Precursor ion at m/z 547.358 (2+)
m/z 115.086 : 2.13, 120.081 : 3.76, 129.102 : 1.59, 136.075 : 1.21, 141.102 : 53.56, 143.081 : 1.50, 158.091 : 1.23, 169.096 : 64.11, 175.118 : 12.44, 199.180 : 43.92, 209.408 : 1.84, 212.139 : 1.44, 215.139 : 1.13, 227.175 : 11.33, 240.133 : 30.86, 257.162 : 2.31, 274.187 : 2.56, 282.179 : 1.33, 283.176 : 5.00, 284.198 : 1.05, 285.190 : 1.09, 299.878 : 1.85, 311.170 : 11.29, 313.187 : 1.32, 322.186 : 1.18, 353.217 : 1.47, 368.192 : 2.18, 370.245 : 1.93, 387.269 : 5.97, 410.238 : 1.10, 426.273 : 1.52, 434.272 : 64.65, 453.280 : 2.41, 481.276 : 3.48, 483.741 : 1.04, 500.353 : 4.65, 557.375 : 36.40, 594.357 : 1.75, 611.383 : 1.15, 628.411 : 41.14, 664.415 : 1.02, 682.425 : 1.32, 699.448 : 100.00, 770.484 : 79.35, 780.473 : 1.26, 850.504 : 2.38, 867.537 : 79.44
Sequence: ILPAAAGLLVR [firm, 99%]
Mods: none
Assignments: 175.118 [y1], 274.187 [y2], 387.269 [y3], 500.353 [y4], 557.375 [y5], 628.411 [y6], 699.448 [y7], 770.484 [y8], 867.537 [y9], 434.272 [y9++], 227.175 [b2], 594.357 [b7], 158.091 [y1-NH3], 257.162 [y2-NH3], 370.245 [y3-NH3], 611.383 [y6-NH3], 682.425 [y7-NH3], 850.504 [y9-NH3], 199.180 [a2], 115.086 [int(AA-CO)], 141.102 [int(PA-CO)], 143.081 [int(AA)], 169.096 [int(PA)], 240.133 [int(PAA)], 282.179 [int(LPA)], 284.198 [int(GLL)], 311.170 [int(PAAA)], 313.187 [int(AAGL)], 353.217 [int(LPAA)], 368.192 [int(PAAAG)], 481.276 [int(PAAAGL)]

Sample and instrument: Recorded for this sample: organism: Homo sapiens; material: dental calculus; extract: EDTA demineralization, FASP tryptic digest. Protein cleavage by trypsin. The mass spectrometer was Q Exactive HF.